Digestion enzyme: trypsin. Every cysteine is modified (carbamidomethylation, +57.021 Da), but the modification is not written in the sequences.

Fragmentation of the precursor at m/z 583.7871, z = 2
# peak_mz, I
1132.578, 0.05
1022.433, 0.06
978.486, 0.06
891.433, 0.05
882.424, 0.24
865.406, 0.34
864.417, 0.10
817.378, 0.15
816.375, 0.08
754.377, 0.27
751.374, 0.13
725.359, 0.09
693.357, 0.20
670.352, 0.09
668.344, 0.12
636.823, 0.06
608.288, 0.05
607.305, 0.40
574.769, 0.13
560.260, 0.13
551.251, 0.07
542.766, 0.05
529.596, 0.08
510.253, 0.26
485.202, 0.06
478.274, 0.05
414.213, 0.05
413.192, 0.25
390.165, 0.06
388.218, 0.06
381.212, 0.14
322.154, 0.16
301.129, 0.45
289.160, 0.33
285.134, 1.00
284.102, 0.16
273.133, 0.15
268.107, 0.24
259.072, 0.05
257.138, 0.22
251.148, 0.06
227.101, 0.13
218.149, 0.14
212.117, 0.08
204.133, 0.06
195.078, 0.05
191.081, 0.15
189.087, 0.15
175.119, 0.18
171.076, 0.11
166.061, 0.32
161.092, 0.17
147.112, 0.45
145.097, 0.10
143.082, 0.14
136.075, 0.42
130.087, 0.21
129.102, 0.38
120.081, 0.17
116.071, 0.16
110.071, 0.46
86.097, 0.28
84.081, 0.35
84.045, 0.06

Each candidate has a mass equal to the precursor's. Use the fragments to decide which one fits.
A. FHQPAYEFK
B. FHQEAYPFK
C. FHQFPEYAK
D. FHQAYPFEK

Choice C, FHQFPEYAK. Count of matched b and y ions: 6 for A, 6 for B, 10 for C and 6 for D.

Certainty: 99%
Matched peaks: 147.11 [y1]; 218.15 [y2]; 381.21 [y3]; 510.25 [y4]; 607.31 [y5]; 754.38 [y6]; 882.42 [y7]; 285.13 [b2]; 413.19 [b3]; 560.26 [b4]; 129.10 [y1-H2O]; 130.09 [y1-NH3]; 864.42 [y7-H2O]; 865.41 [y7-NH3]; 257.14 [a2]; 227.10 [internal PE]; 390.17 [internal PEY]; 84.05 [immonium E-H2O]; 84.08 [immonium K-NH3]; 110.07 [immonium H]; 120.08 [immonium F]; 136.08 [immonium Y]